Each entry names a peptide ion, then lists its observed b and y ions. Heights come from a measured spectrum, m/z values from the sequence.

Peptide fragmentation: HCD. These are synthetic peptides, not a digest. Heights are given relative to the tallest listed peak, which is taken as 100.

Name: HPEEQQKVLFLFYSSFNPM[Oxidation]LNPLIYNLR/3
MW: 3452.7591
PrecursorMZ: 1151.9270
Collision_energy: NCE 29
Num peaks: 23
175.12 14 y1
235.12 30 b2
402.25 18 y3
565.31 54 y4
618.82 11 b10++
678.39 29 y5
680.38 73 y11++
748.90 9 b12++
749.32 10 b6
830.43 14 b13++
877.42 14 b7
888.53 80 y7
976.48 12 b8
1002.57 45 y8
1048.02 35 b17++
1089.57 10 b9
1115.66 26 y9
1236.64 15 b10
1262.69 15 y10
1283.63 12 b21++
1349.72 10 b11
1359.75 100 y11
1473.79 38 y12

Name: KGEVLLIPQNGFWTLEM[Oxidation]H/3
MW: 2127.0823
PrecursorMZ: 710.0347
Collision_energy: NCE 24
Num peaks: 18
156.08 75 y1
303.11 11 y2
416.69 16 y6++
432.15 11 y3
545.24 20 y4
575.33 22 b11++
640.40 25 b6
646.29 30 y5
688.31 82 y11++
744.85 8 y12++
753.49 100 b7
792.43 7 b14++
832.37 47 y6
978.60 10 b9
979.43 9 y7
1036.46 12 y8
1149.66 7 b11
1150.50 7 y9

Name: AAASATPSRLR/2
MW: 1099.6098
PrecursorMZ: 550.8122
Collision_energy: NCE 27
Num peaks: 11
143.08 23 b2
175.12 86 y1
214.12 25 b3
301.15 23 b4
365.22 27 y6++
372.19 23 b5
444.26 29 y8++
479.78 55 y9++
628.39 100 y5
729.44 29 y6
926.51 44 b10

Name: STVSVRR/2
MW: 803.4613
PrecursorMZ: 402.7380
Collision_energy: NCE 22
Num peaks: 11
175.12 96 y1
189.09 46 b2
259.16 7 y4++
288.16 5 b3
308.70 34 y5++
331.22 7 y2
359.22 26 y6++
430.29 5 y3
517.32 53 y4
616.39 30 y5
630.36 100 b6

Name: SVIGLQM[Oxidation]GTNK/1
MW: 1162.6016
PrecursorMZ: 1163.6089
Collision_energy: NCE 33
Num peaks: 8
357.21 46 b4
419.22 80 y4
470.30 42 b5
566.26 100 y5
598.36 33 b6
694.32 65 y6
864.42 53 y8
977.51 59 y9

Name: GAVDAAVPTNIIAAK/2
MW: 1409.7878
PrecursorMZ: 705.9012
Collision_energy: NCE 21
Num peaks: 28
129.07 1 b2
147.11 1 y1
218.15 1 y2
228.13 4 b3
289.19 3 y3
343.16 6 b4
402.27 2 y4
414.20 10 b5
414.25 1 y8++
463.79 1 y9++
485.24 32 b6
515.36 1 y5
534.82 1 y11++
584.30 50 b7
592.34 1 y12++
629.40 1 y6
641.87 1 y13++
730.45 1 y7
827.50 100 y8
896.45 1 b10
926.57 22 y9
997.60 16 y10
1009.53 1 b11
1068.64 4 y11
1122.62 1 b12
1183.67 5 y12
1193.65 1 b13
1264.69 1 b14

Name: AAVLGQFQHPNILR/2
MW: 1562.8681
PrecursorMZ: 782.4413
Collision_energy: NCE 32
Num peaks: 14
143.08 14 b2
175.12 56 y1
242.15 100 b3
288.20 30 y2
355.23 59 b4
412.26 10 b5
605.33 18 y10++
612.38 88 y5
661.87 27 y11++
749.44 58 y6
877.50 22 y7
952.50 19 b9
1024.57 32 y8
1152.63 16 y9

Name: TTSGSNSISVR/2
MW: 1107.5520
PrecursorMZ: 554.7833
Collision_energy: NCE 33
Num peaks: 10
175.12 4 y1
203.10 20 b2
361.22 17 y3
474.30 8 y4
561.34 15 y5
675.38 17 y6
762.41 15 y7
819.43 29 y8
906.46 100 y9
1007.51 4 y10

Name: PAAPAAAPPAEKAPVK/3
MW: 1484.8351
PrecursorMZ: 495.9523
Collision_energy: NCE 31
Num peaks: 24
147.11 25 y1
169.10 81 b2
240.13 67 b3
246.18 3 y2
337.19 11 b4
343.23 10 y3
408.22 17 b5
414.27 10 y4
468.78 100 y9++
479.26 24 b6
504.30 7 y10++
539.82 14 y11++
542.37 7 y5
550.30 30 b7
575.33 22 y12++
623.86 77 y13++
659.38 26 y14++
671.41 10 y6
742.45 8 y7
839.50 40 y8
936.55 71 y9
1007.59 5 y10
1078.63 6 y11
1149.66 5 y12

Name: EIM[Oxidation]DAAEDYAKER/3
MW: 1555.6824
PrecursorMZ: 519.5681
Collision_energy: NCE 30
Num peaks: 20
175.12 16 y1
243.13 9 b2
252.15 2 y4++
304.16 15 y2
333.68 18 y5++
390.17 1 b3
391.20 22 y6++
432.26 24 y3
455.72 29 y7++
491.24 85 y8++
503.29 30 y4
526.75 59 y9++
584.27 100 y10++
657.79 57 y11++
666.36 24 y5
781.38 37 y6
910.43 28 y7
981.46 20 y8
1052.50 6 y9
1167.53 2 y10

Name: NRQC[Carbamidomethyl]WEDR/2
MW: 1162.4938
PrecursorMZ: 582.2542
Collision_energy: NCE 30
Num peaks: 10
175.12 100 y1
271.15 16 b2
290.15 80 y2
559.24 11 b4
605.27 8 y4
745.32 8 b5
765.30 9 y5
874.36 62 b6
893.36 32 y6
989.39 71 b7